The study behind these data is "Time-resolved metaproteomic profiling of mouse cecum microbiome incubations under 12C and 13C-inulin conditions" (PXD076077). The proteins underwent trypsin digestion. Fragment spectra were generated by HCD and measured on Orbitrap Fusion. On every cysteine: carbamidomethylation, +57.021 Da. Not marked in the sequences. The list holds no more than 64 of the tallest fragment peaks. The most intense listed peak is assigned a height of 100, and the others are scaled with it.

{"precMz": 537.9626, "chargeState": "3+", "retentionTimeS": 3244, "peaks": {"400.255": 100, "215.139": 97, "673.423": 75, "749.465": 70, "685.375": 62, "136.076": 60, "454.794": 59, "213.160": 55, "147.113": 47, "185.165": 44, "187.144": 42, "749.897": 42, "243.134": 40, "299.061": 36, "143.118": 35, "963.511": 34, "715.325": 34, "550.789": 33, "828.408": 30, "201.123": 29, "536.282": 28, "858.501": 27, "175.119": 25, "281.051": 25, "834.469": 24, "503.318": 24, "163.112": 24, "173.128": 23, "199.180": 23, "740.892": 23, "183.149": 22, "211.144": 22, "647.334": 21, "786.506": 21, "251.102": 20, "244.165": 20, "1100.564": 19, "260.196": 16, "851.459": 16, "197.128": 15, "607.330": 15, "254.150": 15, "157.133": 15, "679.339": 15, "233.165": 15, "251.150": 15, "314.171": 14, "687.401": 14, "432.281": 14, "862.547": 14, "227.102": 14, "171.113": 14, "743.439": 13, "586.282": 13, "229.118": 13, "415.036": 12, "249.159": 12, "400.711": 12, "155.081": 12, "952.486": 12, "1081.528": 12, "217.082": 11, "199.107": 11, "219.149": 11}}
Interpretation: IEGVLHEFSSIPGVK (99%)
Formula: C74H118N18O22
Theoretical neutral mass: 1610.8668 Da
Intensity explained: 32%
Backbone bonds with an ion: 9 of 14
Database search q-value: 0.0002
Measured neutral mass: 1610.866 Da
Order taken from the database: G3-V4, S9-I11, P12-V14
Peak labels: 147.11 (y1), 215.14 (a2), 243.13 (b2), 254.15 (internal-PGV), 400.26 (y4), 550.79 (y10²⁺), 607.33 (y11²⁺), 685.38 (y13²⁺), 687.40 (y7), 740.89 (y14-H2O²⁺), 749.90 (y14²⁺), 834.47 (y8), 963.51 (y9), 1081.53 (b10-H2O), 1100.56 (y10)